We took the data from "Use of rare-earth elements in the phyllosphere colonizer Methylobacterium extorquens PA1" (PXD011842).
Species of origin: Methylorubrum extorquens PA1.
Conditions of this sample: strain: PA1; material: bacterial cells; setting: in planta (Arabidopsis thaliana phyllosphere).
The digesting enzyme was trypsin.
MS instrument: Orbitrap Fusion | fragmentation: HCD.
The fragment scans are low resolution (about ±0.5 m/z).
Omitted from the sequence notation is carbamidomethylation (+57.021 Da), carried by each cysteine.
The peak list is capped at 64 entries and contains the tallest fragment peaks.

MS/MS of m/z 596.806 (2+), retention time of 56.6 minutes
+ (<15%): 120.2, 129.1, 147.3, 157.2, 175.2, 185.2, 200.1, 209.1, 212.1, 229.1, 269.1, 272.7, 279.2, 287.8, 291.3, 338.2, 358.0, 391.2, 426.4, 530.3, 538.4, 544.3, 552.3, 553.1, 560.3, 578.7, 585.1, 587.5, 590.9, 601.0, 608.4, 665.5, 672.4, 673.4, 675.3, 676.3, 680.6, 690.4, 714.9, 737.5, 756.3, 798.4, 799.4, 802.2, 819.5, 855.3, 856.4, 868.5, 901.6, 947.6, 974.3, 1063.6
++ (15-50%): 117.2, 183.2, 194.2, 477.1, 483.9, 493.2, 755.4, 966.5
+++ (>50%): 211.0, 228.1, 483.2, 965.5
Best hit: VQPLFDAMGSK
Reliability: 99%
Runners-up: nothing close
Modifications: none | Calculated mass: 1191.5958 Da | Matched intensity: 50% | Backbone bonds with an ion: 7 of 10
Identified fragments: {"147.3": "y1", "291.3": "y3", "493.2": "y5", "608.4": "y6", "755.4": "y7", "868.5": "y8", "965.5": "y9", "483.2": "y9^2+", "228.1": "b2", "129.1": "y1-18", "737.5": "y7-18", "947.6": "y9-18", "538.4": "y10-18^2+", "200.1": "a2", "672.4": "a6", "120.2": "F immonium", "756.3": "y7 isotope", "966.5": "y9 isotope"}